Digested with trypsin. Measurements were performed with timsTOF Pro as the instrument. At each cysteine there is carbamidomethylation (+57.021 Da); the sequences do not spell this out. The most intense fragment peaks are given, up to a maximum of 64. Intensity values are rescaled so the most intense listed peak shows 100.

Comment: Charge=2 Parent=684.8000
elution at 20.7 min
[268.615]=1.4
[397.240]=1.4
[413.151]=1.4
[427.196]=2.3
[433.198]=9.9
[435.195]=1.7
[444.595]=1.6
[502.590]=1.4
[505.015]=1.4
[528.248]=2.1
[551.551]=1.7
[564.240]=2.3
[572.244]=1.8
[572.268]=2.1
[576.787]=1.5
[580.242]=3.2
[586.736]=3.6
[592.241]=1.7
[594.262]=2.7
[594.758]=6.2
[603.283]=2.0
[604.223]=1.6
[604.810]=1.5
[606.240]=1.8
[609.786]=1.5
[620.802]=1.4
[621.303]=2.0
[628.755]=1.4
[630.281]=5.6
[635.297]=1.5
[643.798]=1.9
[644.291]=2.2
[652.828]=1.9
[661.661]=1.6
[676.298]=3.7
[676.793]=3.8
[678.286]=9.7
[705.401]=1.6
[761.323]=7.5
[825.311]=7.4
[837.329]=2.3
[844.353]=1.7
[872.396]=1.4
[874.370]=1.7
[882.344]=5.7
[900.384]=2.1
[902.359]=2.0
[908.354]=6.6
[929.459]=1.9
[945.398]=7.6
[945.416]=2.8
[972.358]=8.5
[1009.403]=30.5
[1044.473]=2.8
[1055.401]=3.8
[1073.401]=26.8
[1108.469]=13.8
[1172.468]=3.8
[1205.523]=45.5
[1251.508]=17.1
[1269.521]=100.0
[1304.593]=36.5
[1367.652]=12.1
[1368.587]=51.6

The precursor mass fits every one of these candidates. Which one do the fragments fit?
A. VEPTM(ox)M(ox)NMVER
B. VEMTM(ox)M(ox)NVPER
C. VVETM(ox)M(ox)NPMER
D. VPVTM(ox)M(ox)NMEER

The answer is D, VPVTM(ox)M(ox)NMEER. Match counts for b and y ions: 1 for A, 1 for B, 2 for C and 10 for D.

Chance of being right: 99%
Marked peaks:
397.24: b4
433.20: y3
564.24: y4
586.74: y9++
592.24: int(PVTM(ox)M(ox))
676.30: parent-NH3++
678.29: y5
761.32: y6-CH4SO
825.31: y6
872.40: b8-CH4SO
908.35: y7-CH4SO
972.36: y7
1009.40: y8-CH4SO
1055.40: y8-H2O
1073.40: y8
1108.47: y9-CH4SO
1172.47: y9
1205.52: y10-CH4SO
1251.51: y10-H2O
1269.52: y10
1368.59: parent